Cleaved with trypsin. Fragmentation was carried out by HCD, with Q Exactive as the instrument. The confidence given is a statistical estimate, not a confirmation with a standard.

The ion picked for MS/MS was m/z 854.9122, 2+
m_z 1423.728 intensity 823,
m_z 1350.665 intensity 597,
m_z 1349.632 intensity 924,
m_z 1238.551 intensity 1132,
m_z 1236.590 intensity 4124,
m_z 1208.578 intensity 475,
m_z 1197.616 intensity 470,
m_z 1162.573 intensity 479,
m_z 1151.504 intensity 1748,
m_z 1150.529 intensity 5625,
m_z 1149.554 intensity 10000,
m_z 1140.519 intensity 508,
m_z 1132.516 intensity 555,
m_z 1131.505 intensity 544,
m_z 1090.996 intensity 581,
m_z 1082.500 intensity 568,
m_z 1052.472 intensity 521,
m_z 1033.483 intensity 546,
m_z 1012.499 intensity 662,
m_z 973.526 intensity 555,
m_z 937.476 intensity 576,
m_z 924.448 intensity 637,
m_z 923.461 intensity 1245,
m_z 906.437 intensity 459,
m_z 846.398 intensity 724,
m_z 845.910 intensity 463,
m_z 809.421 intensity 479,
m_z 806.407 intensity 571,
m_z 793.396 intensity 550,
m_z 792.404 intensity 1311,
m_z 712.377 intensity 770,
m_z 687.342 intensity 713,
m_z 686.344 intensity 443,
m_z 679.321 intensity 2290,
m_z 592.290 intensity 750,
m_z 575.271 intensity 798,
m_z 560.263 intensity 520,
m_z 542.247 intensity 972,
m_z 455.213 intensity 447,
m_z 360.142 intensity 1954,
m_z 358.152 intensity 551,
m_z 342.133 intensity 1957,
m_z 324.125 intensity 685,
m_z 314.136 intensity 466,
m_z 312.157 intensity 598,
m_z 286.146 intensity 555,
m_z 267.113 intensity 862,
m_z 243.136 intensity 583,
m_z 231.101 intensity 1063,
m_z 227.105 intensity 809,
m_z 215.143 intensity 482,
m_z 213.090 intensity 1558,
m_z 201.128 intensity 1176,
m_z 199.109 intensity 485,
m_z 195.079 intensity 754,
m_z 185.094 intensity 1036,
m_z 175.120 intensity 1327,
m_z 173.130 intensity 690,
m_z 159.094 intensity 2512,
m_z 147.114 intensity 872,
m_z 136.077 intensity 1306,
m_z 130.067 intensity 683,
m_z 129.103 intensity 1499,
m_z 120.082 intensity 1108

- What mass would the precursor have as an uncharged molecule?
  M = (m/z − 1.00728) × 2 = 1707.810 Da.

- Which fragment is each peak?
  175.12 y1 +R, 592.29 y5, 679.32 y6 +S, 792.40 y7 +I, 923.46 y8 +M, 1052.47 y9 +E, 1149.55 y10 +P, 575.27 y10++, 1236.59 y11 +S, 1349.63 y12 +L, 231.10 b2 +ET, 360.14 b3 +E, 560.26 b5 +LS, 906.44 y8-NH3, 1131.51 y10-H2O, 1132.52 y10-NH3, 213.09 b2-H2O, 342.13 b3-H2O, 455.21 b4-H2O, 542.25 b5-H2O, 845.91 parent-H2O++, 846.40 parent-NH3++, 185.09 internal-SP, 199.11 internal-PE-CO, 215.14 internal-EL-CO, 227.11 internal-PE, 243.14 internal-EL, 314.14 internal-SPE, 159.09 immonium W

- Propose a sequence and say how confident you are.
  ETELSPEMISSGSWR (prob. 99%)

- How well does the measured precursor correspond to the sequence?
  Calculated m/z: 854.8960; error: +19.0 ppm.

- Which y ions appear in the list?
  y1, y5, y6, y7, y8, y9, y10, y11 and y12.